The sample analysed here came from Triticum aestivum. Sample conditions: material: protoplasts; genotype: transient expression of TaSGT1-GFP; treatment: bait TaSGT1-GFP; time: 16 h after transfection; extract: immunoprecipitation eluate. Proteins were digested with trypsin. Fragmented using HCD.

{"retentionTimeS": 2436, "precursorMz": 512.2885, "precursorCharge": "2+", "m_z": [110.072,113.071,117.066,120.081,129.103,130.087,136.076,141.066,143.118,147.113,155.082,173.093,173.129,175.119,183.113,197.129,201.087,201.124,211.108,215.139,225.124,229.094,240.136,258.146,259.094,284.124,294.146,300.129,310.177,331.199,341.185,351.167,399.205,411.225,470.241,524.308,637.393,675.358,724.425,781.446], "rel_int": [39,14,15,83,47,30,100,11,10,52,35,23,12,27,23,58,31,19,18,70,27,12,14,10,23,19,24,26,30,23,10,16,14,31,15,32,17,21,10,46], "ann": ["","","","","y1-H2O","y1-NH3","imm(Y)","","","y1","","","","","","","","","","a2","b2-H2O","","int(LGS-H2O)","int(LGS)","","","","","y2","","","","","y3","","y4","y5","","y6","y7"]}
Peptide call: ELGSILTYK
Match probability: 99%
Calculated monoisotopic mass: 1022.5648 Da; Mass error: -2.3 ppm; Explained intensity: 45%; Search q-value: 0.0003; Neutral mass: 1022.562 Da